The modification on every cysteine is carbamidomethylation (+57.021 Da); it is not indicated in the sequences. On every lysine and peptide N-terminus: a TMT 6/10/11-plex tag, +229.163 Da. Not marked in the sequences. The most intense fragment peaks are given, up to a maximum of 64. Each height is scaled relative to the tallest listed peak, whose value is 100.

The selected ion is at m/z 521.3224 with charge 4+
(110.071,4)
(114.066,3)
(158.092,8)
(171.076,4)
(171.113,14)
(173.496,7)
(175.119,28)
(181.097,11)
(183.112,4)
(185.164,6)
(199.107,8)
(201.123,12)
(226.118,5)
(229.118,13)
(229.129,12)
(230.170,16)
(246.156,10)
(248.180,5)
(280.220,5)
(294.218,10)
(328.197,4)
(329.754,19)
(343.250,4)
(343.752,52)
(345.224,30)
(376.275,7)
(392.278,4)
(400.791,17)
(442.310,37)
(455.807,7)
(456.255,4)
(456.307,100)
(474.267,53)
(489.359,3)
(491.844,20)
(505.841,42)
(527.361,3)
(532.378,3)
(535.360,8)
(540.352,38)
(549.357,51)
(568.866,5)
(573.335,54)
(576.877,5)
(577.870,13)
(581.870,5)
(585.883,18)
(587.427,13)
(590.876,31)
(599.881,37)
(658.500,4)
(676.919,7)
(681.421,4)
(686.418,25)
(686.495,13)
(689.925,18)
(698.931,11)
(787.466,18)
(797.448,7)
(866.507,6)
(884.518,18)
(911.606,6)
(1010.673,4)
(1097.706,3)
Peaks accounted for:
158.092 → y1-NH3
171.113 → VA internal
175.119 → y1
181.097 → TP-H2O internal
199.107 → TP internal
201.123 → VE-CO internal
226.118 → PQ internal
229.118 → VE internal
229.129 → y2-NH3
230.170 → whole tag
246.156 → y2
294.218 → b1(2+)
328.197 → y3-NH3
343.752 → b2(2+)
345.224 → y3
392.278 → b3(2+)
456.255 → y4-H2O
456.307 → b4(2+)
474.267 → y4
505.841 → b5(2+)
540.352 → b6-H2O(2+)
549.357 → b6(2+)
573.335 → y5
587.427 → b1
590.876 → b7-H2O(2+)
599.881 → b7(2+)
658.500 → a2
686.418 → y6
686.495 → b2
689.925 → b9-H2O(2+)
698.931 → b9(2+)
787.466 → y7
866.507 → y8-H2O
884.518 → y8
911.606 → b4
1010.673 → b5
1097.706 → b6
Suggested sequence: KVPQVSTPTLVEVAR
Probability: 99%
Mass error: -0.4 ppm; Intensity explained: 77%; Cleavages seen: 14 of 14; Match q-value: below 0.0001; Precursor neutral mass: 2081.260 Da

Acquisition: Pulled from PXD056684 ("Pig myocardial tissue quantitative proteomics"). Organism of origin: Sus scrofa domesticus. Sample conditions: strain: Large White; material: myocardial tissue. Protease used: trypsin. Acquisition: HCD on Orbitrap Fusion.